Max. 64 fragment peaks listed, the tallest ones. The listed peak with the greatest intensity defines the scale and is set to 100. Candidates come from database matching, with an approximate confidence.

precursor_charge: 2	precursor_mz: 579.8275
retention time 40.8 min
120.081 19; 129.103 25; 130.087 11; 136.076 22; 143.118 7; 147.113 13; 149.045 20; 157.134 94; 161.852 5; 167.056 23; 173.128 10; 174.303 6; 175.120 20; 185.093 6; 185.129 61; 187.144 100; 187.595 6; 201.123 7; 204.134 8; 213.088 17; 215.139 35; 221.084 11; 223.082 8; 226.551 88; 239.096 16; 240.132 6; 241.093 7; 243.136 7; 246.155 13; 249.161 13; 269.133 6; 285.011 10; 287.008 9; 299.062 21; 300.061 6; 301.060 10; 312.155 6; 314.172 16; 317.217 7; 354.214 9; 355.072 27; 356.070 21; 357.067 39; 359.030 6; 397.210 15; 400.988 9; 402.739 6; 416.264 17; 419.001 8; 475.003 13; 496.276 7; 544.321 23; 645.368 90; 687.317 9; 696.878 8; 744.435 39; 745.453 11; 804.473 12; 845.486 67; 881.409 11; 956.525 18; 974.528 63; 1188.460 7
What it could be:
* ALETVTQGLAR (confidence 99%)
Modified residues: none
Molecular formula: C49H87N15O17
Monoisotopic mass: 1157.6404 Da
Intensity explained: 46%
Backbone bonds with an ion: 8 of 10
Precursor neutral mass: 1157.640 Da
Stretches of unproven order: A1-L2, G8-L9
Fragment ions:
120.081 19 [none]; 129.103 25 [none]; 130.087 11 [none]; 136.076 22 [none]; 143.118 7 [none]; 147.113 13 [none]; 149.045 20 [none]; 157.134 94 [a2]; 161.852 5 [none]; 167.056 23 [none]; 173.128 10 [int TV-CO]; 174.303 6 [none]; 175.120 20 [y1]; 185.093 6 [none]; 185.129 61 [b2]; 187.144 100 [none]; 187.595 6 [none]; 201.123 7 [int TV]; 204.134 8 [none]; 213.088 17 [none]; 215.139 35 [int LE-CO]; 221.084 11 [none]; 223.082 8 [none]; 226.551 88 [none]; 239.096 16 [none]; 240.132 6 [none]; 241.093 7 [none]; 243.136 7 [int LE]; 246.155 13 [y2]; 249.161 13 [none]; 269.133 6 [none]; 285.011 10 [none]; 287.008 9 [none]; 299.062 21 [none]; 300.061 6 [none]; 301.060 10 [none]; 312.155 6 [none]; 314.172 16 [b3]; 317.217 7 [none]; 354.214 9 [none]; 355.072 27 [none]; 356.070 21 [none]; 357.067 39 [none]; 359.030 6 [none]; 397.210 15 [b4-H2O]; 400.988 9 [none]; 402.739 6 [none]; 416.264 17 [y4]; 419.001 8 [none]; 475.003 13 [none]; 496.276 7 [b5-H2O]; 544.321 23 [y5]; 645.368 90 [y6]; 687.317 9 [none]; 696.878 8 [none]; 744.435 39 [y7]; 745.453 11 [none]; 804.473 12 [none]; 845.486 67 [y8]; 881.409 11 [none]; 956.525 18 [y9-H2O]; 974.528 63 [y9]; 1188.460 7 [none]

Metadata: The sample under study is from Fomitopsis pinicola. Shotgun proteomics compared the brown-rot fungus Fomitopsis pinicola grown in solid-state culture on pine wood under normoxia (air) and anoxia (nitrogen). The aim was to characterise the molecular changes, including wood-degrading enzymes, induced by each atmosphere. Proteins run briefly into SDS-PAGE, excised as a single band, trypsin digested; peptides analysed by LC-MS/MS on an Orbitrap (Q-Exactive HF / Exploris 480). Peptides were generated by digestion with trypsin. Data were collected on Orbitrap Exploris 480.